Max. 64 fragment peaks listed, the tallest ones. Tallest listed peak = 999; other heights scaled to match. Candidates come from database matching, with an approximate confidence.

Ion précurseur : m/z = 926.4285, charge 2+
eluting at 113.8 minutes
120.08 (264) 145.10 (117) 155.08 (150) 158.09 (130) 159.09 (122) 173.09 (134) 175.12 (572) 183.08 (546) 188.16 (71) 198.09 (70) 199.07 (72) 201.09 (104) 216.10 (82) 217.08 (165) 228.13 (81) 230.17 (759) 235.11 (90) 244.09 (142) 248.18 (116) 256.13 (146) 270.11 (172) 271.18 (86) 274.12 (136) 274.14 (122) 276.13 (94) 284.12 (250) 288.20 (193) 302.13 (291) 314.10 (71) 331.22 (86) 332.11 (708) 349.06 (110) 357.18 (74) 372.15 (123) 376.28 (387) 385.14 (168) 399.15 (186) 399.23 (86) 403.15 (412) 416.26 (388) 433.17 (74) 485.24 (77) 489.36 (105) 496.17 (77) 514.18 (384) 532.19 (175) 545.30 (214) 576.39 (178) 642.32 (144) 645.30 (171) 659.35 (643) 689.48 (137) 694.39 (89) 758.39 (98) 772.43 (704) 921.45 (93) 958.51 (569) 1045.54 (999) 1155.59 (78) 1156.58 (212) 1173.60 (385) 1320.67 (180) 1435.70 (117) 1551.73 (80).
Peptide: [Acetyl]-SATDDFQSWLNEQLR, 99%
Modifications: acetylation on the N-terminus
Molecular formula: C80H118N22O29
Share of listed intensity explained: 75%
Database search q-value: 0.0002
Neutral mass: 1850.842 Da
Order not fixed by the main ion series: S1-A2
Annotated peaks:
y8: 1045.54
internal TDD: 332.11
y6: 772.43
y5: 659.35
y1: 175.12
y7: 958.51
b2-H2O: 183.08
internal ATDD: 403.15
y3: 416.26
y9: 1173.60
b5-H2O: 514.18
b3: 302.13
immonium F: 120.08
b3-H2O: 284.12
y4: 545.30
y9-NH3: 1156.58
y2: 288.20
b4-H2O: 399.15
y10: 1320.67
b5: 532.19
internal TD: 217.08
y5-NH3: 642.32
internal NE: 244.09
internal SW: 274.12
a2: 173.09
y1-NH3: 158.09
internal NEQ: 372.15
immonium W: 159.09
a3: 274.14
y11: 1435.70
b2: 201.09
internal FQ: 276.13
y2-NH3: 271.18
y3-NH3: 399.23
internal QS: 216.10
internal LN: 228.13
y9-H2O: 1155.59
internal LNEQ: 485.24
internal LNE: 357.18
internal TD-H2O: 199.07
internal TDD-H2O: 314.10
internal QS-H2O: 198.09

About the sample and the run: organism=Drosophila melanogaster. Experimental condition: run type: fraction series; strain: w1118; material: thorax (skeletal muscle), male; mixed conditions: age 1 week and 8 weeks; fraction: 15. The protein sample was treated with trypsin for digestion. MS/MS on Orbitrap Fusion, fragmentation by HCD.